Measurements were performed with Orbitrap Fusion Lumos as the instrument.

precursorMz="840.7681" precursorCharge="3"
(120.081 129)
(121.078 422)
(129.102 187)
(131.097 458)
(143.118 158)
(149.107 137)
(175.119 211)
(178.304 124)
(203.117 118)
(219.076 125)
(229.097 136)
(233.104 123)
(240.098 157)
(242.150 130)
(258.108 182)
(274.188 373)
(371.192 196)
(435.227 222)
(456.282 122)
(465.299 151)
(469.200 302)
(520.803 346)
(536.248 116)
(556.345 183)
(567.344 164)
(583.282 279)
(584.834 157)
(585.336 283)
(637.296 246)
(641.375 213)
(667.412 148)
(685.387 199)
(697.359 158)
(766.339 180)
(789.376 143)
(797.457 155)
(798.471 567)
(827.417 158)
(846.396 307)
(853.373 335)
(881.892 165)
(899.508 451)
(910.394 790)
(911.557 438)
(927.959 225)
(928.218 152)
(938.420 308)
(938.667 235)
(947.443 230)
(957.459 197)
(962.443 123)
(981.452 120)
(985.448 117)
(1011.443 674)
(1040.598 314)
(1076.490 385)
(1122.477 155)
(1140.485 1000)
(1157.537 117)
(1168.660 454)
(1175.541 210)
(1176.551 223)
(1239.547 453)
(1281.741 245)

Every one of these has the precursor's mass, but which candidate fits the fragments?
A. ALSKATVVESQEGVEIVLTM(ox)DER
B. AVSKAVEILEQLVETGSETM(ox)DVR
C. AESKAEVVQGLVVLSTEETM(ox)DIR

Select B (AVSKAVEILEQLVETGSETM(ox)DVR).

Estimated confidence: 99%
Explained peaks: 143.12 is a2, 175.12 is y1, 240.10 is internal-EQ-H2O, 242.15 is internal-QL, 258.11 is internal-EQ, 274.19 is y2, 371.19 is internal-LEQ, 456.28 is b9²⁺, 520.80 is b10²⁺, 536.25 is y4, 556.35 is b6, 584.83 is b11²⁺, 637.30 is y5, 641.38 is b12²⁺, 685.39 is b7, 766.34 is y6, 789.38 is y7-CH4SO, 798.47 is b8, 846.40 is y8-CH4SO, 853.37 is y7, 910.39 is y8, 911.56 is b9, 947.44 is y9-CH4SO, 1011.44 is y9, 1040.60 is b10, 1076.49 is y10-CH4SO, 1122.48 is y10-H2O, 1140.49 is y10, 1168.66 is b11, 1175.54 is y11-CH4SO, 1176.55 is y11-CH4SO+i, 1239.55 is y11, 1281.74 is b12